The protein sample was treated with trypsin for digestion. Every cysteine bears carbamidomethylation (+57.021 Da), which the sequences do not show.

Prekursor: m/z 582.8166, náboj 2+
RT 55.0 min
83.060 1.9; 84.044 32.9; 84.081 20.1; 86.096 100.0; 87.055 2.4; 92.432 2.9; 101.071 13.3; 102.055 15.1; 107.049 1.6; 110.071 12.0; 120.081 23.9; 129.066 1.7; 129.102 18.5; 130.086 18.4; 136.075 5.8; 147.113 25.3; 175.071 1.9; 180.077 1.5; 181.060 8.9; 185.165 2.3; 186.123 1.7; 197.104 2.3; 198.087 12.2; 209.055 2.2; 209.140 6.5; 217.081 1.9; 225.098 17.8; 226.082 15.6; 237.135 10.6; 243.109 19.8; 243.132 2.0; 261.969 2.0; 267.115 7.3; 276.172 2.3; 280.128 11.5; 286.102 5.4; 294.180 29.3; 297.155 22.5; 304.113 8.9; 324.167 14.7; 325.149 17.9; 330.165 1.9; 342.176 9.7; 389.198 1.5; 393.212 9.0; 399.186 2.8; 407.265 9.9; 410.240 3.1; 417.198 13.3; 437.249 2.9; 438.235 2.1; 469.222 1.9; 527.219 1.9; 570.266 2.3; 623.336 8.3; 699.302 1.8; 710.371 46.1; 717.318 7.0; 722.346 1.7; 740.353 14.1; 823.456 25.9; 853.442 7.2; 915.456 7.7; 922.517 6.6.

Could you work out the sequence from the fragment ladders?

Precursor: m/z 582.8166; charge: 2+; neutral mass: 1163.619 Da.

y ladder (C-terminus first), start = water + proton (19.018):
y1 147.113: +128.095 = K
y2 294.180: +147.067 = F
y3 407.265: +113.085 = L/I
y5 623.336: +216.071 = a gap that may be D + T, or E + S (this step gives no order)
y6 710.371: +87.035 = S
y7 823.456: +113.085 = L/I
y8 922.517: +99.061 = V
Spacing between the final y ion and MH+: 242.11 = a gap that may be E + L/I, or N + Q (this step gives no order)

The b ladder begins at 1.007 (a proton) and is read from the N-terminus:
b2 243.109: +242.102 = a gap that may be N + Q (this step gives no order)
b3 342.176: +99.067 = V

Result: {242.102}VLS{216.071}LFK, incomplete where a mass is shown. Each L may be isoleucine.

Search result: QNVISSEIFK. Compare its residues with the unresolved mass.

The gap of 242.102 is QN, calculated 242.102.
The gap of 216.071 is SE, calculated 216.075.
Its calculated mass is 1163.619 Da, and the precursor gives 1163.619.

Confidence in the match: very strong, 99%
Assignments:
mz,ion
84.044,imm E-H2O
84.081,imm K-NH3
86.096,imm L/I
87.055,imm N
101.071,a1+
102.055,imm E
120.081,imm F
129.102,y1-H2O+
130.086,y1-NH3+
147.113,y1+
175.071,internal SS
217.081,internal SE
225.098,b2-H2O+
226.082,b2-NH3+
243.109,b2+
243.132,internal EI
276.172,y2-H2O+
286.102,internal SSE-H2O
294.180,y2+
304.113,internal SSE
324.167,b3-H2O+
325.149,b3-NH3+
330.165,internal SEI
342.176,b3+
407.265,y3+
417.198,internal ISSE
437.249,b4-H2O+
438.235,b4-NH3+
623.336,y5+
710.371,y6+
740.353,b7-H2O+
823.456,y7+
853.442,b8-H2O+
922.517,y8+